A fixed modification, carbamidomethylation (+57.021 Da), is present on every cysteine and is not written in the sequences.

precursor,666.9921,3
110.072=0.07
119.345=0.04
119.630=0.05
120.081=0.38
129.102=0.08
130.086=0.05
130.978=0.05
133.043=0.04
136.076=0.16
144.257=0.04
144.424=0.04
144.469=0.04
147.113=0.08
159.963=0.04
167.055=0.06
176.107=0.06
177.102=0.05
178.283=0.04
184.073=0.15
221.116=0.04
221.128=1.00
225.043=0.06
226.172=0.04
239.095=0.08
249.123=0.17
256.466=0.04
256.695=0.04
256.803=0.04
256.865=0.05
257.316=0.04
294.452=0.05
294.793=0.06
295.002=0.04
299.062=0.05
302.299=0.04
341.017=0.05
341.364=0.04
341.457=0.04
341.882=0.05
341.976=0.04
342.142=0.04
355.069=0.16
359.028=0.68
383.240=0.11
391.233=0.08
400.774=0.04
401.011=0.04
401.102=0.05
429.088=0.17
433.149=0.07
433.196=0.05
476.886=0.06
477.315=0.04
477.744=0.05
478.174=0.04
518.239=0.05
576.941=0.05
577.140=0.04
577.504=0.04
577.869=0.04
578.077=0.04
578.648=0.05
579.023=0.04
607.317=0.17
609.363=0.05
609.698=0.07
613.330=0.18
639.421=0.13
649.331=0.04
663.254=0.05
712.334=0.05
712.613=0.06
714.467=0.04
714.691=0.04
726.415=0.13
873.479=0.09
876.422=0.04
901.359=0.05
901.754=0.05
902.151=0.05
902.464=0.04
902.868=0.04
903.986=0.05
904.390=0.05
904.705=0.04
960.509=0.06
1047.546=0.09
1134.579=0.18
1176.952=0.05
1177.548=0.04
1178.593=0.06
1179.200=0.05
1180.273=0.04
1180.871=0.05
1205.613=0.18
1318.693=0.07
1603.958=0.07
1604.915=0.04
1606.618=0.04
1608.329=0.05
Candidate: TFGCGSAIASSSFITEHVK
Estimated confidence: 99%
Modified residues: only the fixed ones
Molecular formula: C87H135N23O29S
Calculated monoisotopic mass: 1997.9517 Da
Share of listed intensity explained: 37%
Cleavages seen: 11 of 18
From protein: Iron-sulfur cluster assembly protein (A0A0F7SRA5)
Species: Phaffia rhodozyma
Measured neutral mass: 1997.954 Da
Residues whose order the peaks leave open: T1-F2, G3-A7, T15-E16, H17-V18
Explained peaks:
110.072  immonium H
120.081  immonium F
129.102  y1-H2O
130.086  y1-NH3
133.043  immonium C(cam)
147.113  y1
221.128  a2
249.123  b2
383.240  y3
613.330  y5
663.254  b7-H2O
726.415  y6
873.479  y7
960.509  y8
1047.546  y9
1134.579  y10
1205.613  y11
1318.693  y12

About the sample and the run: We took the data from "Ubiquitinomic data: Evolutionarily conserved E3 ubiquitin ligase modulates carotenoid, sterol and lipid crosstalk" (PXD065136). Organism: Phaffia rhodozyma. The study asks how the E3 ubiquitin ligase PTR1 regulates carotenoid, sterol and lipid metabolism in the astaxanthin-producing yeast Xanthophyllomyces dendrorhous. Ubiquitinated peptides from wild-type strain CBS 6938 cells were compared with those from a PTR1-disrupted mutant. Conditions of this sample: strain: CBS 6938; material: cells; time: 12 h culture; extract: K-ε-GG ubiquitin remnant peptide enrichment. Digestion protease: trypsin. Instrument: Q Exactive HF-X, HCD.